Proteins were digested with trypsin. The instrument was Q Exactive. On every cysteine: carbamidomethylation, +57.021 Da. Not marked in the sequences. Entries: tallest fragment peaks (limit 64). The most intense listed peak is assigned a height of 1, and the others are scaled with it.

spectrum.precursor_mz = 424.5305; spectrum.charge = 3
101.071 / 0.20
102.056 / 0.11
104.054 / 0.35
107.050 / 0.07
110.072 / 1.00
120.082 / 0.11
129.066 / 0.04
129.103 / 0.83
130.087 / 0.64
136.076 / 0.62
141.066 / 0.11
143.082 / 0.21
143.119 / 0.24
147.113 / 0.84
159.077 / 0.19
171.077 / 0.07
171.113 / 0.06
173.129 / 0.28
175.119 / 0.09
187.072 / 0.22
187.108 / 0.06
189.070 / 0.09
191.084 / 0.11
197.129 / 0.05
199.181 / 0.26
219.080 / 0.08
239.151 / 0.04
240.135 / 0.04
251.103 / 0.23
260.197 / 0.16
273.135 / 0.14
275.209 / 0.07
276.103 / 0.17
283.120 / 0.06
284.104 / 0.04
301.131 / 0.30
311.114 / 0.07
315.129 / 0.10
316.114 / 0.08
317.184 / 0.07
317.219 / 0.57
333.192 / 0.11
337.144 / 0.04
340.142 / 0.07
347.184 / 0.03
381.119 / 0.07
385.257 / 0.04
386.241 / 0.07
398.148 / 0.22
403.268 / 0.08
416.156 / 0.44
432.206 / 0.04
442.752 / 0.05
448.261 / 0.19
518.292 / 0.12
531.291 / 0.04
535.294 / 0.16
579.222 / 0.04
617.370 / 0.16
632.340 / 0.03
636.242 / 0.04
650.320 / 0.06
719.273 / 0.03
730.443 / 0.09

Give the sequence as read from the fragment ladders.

The precursor at m/z 424.5305 with charge 3+ has a neutral mass of 1270.570 Da.

Here is the y series, read from the C-terminus and starting from water plus a proton (19.018):
y1 147.113: +128.095 = K
y2 260.197: +113.084 = L/I
y3 317.219: +57.022 = G
y4 448.261: +131.042 = M
y5 535.294: +87.033 = S
From the last y ion to the intact peptide (MH+): 736.28 = residues left unassigned

b ladder from the N-terminus, baseline proton = 1.007:
b ion 416.156: +415.149 = residues left unassigned
b ion 579.222: +163.066 = Y
b ion 636.242: +57.020 = G

Between the cleavages of b 636.242 and y 535.294, by the precursor mass: 101.05 = T

Reading, N- to C-terminus: {415.149}YGTSMGLK (unresolved stretches are given as masses). L is written for L/I.

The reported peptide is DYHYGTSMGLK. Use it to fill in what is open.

DYH weighs 415.149, for the gap of 415.149.
The peptide's calculated mass is 1270.565 Da.

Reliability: 0.99
Peak annotations: {"104.054": "imm M", "110.072": "imm H", "129.103": "y(1)-H2O", "130.087": "y(1)-NH3", "136.076": "imm Y", "141.066": "int. GT-H2O", "143.119": "int. GL-CO", "147.113": "y(1)", "159.077": "int. GT", "171.113": "int. GL", "189.070": "int. MG", "191.084": "int. SM-CO", "219.080": "int. SM", "251.103": "a(2)", "260.197": "y(2)", "273.135": "int. YH-CO", "276.103": "int. SMG", "301.131": "int. YH", "317.219": "y(3)", "347.184": "y(7)++", "398.148": "b(3)-H2O", "416.156": "b(3)", "448.261": "y(4)", "535.294": "y(5)", "579.222": "b(4)", "636.242": "b(5)", "719.273": "b(6)-H2O"}